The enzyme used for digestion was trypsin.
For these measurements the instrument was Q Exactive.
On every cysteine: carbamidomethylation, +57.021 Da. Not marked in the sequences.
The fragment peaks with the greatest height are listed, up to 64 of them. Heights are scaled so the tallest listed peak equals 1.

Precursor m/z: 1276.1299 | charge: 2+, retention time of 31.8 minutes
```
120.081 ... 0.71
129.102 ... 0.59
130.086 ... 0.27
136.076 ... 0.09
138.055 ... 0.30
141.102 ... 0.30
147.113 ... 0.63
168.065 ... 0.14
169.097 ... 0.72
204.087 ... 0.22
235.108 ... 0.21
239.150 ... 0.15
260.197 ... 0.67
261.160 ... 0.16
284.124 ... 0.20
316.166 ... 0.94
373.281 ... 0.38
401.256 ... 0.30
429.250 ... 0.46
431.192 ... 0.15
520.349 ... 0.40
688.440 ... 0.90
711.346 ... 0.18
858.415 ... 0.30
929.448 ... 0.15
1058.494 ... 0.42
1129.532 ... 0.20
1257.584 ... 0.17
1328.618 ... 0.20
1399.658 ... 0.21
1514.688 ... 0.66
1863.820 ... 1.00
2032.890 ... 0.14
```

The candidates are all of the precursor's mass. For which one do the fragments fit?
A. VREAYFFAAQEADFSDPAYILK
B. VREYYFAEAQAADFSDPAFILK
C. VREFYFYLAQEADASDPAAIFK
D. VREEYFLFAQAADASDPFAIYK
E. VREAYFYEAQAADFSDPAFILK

Answer: B (VREYYFAEAQAADFSDPAFILK).

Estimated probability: 99%
Identified fragments: [(147.113, "y1"), (260.197, "y2"), (373.281, "y3"), (520.349, "y4"), (688.440, "y6"), (711.346, "b5"), (858.415, "b6"), (929.448, "b7"), (1058.494, "b8"), (1129.532, "b9"), (1257.584, "b10"), (1328.618, "b11"), (1399.658, "b12"), (1514.688, "b13"), (1863.820, "b16"), (129.102, "y1-H2O"), (130.086, "y1-NH3"), (239.150, "b2-NH3"), (141.102, "int(PA-CO)"), (169.097, "int(PA)"), (235.108, "int(FS)"), (261.160, "int(FI)"), (284.124, "int(DPA)"), (316.166, "int(PAF)"), (429.250, "int(PAFI)"), (431.192, "int(DPAF)"), (120.081, "Imm-F"), (136.076, "Imm-Y")]